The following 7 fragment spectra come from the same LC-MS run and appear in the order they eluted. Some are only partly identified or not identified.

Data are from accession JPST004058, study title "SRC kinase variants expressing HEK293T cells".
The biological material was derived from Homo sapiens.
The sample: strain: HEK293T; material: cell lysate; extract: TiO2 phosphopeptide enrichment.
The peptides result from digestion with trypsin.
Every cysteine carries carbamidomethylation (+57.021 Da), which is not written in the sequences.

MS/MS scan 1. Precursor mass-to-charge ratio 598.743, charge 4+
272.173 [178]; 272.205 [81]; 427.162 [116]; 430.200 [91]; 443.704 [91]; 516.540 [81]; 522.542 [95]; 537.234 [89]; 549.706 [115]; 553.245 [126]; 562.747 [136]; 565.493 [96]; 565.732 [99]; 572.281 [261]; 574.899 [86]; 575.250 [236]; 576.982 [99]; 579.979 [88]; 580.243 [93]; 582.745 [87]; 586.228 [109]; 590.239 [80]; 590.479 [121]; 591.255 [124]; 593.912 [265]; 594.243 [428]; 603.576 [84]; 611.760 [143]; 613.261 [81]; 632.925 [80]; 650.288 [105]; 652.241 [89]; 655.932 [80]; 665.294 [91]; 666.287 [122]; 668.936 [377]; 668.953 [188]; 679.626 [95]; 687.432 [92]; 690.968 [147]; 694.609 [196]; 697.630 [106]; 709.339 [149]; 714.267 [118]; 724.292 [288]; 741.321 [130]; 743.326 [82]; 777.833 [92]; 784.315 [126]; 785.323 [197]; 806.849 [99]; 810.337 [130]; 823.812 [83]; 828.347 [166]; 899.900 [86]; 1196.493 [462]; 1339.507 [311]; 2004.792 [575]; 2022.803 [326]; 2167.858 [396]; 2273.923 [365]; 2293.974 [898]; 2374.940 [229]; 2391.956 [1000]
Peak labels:
ion	m/z
y2	272.17
b4	427.16
y6-H3PO4	572.28
b17+++	574.90
y22++++	576.98
b18+++	593.91
precursor-H2O++++	594.24
b13-H2O++	611.76
y6-H2O	652.24
y19+++	655.93
y13-H3PO4++	665.29
b7-H2O	666.29
y7-H3PO4	709.34
y13++	714.27
b8	741.32
b16-H2O++	784.32
b9-H2O	810.34
b9	828.35
b21-H3PO4	2022.80
y21	2167.86
precursor	2391.96
Ranking:
1) SHSDASVGSHSSTESEHGSSS[Phospho]PR: 60%
2) SHSDASVGSHSSTESEHGSS[Phospho]SPR: 15%
3) SHSDASVGSHSSTESEHGS[Phospho]SSPR: 10%
Organism: Homo sapiens

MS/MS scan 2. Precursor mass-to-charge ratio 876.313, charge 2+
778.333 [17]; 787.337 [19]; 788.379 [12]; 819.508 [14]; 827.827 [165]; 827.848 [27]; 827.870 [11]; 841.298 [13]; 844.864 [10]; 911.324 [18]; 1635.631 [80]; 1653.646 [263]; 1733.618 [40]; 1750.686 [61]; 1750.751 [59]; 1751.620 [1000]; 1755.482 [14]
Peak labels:
ion	m/z
y7	841.30
b7	911.32
precursor	1751.62
Ranking:
1) KFDHESS[Phospho]PGT[Phospho]DEDK: 40%
2) KFDHES[Phospho]SPGT[Phospho]DEDK: 20%

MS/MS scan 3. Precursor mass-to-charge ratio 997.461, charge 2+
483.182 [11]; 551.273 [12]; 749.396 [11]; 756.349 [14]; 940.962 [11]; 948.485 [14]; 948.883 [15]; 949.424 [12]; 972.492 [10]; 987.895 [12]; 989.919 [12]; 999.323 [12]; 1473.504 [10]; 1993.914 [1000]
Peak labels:
ion	m/z
b7	749.40
y8	756.35
precursor-H3PO4++	948.49
b10-H3PO4	972.49
precursor	1993.91
Ranking:
1) RTPAPPEPGS[Phospho]PAPGEGPSGR: 50%
2) RTPAPPEPGSPAPGEGPS[Phospho]GR: 5%

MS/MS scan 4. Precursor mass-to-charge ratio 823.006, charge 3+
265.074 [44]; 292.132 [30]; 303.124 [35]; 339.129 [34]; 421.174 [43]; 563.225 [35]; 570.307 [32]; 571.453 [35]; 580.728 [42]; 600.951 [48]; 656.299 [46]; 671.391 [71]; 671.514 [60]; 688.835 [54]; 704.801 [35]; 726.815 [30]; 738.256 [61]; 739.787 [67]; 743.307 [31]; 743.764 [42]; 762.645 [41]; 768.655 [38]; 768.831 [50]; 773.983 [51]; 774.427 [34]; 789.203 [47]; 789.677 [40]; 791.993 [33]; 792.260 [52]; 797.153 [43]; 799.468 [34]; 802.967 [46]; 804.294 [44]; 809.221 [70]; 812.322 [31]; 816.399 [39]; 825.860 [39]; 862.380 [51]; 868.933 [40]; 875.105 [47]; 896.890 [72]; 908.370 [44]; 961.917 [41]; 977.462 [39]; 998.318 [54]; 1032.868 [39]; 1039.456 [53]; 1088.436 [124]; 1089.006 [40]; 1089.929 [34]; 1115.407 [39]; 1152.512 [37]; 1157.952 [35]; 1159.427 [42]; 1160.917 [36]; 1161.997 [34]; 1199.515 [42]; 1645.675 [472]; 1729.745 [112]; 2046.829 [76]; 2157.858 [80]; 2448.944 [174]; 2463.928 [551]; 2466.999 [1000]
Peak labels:
ion	m/z
b2	292.13
b3	421.17
b6	738.26
y17++	1088.44
y13	1729.75
y16	2046.83
y17-H2O	2157.86
precursor	2467.00
Ranking:
1) YQEDSDPERSDY[Phospho]EEQQLQK: 30%
2) YQEDSDPERS[Phospho]DYEEQQLQK: 30%

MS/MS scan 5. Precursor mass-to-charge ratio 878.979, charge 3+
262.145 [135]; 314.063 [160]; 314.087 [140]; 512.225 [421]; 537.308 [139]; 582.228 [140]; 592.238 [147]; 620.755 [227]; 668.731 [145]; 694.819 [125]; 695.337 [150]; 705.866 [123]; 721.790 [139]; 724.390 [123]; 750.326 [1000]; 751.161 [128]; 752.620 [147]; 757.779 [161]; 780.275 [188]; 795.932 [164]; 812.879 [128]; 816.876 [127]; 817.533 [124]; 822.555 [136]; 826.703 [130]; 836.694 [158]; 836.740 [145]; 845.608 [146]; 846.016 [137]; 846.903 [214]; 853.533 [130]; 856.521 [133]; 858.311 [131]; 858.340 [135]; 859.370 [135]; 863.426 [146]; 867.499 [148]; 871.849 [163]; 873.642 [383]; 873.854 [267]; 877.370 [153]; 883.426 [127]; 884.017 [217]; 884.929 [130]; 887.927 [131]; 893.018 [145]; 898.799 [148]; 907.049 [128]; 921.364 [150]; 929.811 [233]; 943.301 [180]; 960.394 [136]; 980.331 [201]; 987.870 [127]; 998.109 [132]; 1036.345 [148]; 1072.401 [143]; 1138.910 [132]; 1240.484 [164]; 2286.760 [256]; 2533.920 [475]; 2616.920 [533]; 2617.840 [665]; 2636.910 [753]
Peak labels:
ion	m/z
y9++	512.23
y10++	592.24
y11++	620.76
y13++	721.79
y7	750.33
y8	863.43
b15++	943.30
y11	1240.48
b19	2286.76
Ranking:
1) ERDS[Phospho]ELS[Phospho]DTDSGCCLGQSESDK: 35%
2) ERDS[Phospho]ELSDT[Phospho]DSGCCLGQSESDK: 15%
3) ERDSELS[Phospho]DT[Phospho]DSGCCLGQSESDK: 15%
4) ERDSELS[Phospho]DTDS[Phospho]GCCLGQSESDK: 10%

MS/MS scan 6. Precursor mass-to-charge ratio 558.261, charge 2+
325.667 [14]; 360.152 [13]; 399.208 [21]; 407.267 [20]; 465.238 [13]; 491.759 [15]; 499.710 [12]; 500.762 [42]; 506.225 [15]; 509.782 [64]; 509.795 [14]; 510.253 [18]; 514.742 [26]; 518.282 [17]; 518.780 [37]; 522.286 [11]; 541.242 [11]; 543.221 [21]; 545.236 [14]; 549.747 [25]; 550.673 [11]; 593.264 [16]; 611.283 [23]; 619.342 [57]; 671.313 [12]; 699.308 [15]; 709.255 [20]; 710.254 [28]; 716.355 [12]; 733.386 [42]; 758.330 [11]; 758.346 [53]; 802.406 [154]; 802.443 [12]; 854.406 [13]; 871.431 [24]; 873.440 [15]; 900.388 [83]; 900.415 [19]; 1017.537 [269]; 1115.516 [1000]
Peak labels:
ion	m/z
int PDF	360.15
y3	407.27
y8-NH3++	506.23
y8++	514.74
y4	522.29
precursor-NH3++	549.75
b6-H3PO4	611.28
y5	619.34
b6	709.26
y6-NH3	716.36
y6	733.39
b7-H3PO4	758.35
y7-H3PO4	802.41
b8-H3PO4	871.43
y7	900.39
precursor	1115.52
Ranking:
1) SKS[Phospho]NPDFLK: 99%
Formula: C46H75N12O18P
Bonds covered: 6 of 8
Organism: Homo sapiens

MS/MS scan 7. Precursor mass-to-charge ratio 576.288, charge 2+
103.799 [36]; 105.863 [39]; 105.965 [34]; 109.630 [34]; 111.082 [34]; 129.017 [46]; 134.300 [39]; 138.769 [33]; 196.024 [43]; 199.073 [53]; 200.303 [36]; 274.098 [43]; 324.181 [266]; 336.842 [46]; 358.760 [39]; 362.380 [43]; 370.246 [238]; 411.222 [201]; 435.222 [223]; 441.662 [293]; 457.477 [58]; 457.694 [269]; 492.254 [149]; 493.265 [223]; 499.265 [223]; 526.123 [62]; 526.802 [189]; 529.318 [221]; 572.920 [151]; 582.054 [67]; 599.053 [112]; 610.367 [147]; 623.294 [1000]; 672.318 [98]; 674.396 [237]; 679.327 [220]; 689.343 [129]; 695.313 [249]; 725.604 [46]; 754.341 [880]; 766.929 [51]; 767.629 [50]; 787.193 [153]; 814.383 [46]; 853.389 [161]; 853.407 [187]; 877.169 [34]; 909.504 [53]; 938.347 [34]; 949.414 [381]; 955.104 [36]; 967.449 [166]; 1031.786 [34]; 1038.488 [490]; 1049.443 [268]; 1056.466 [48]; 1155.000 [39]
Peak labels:
ion	m/z
y4	492.25
y5	623.29
y6	754.34
b8	814.38
y7	853.41
y8	967.45
y9	1038.49
Ranking:
1) LANVMMGPYR: 99%
Formula: C50H82N14O13S2
Bonds covered: 7 of 9
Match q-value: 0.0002
Organism: Homo sapiens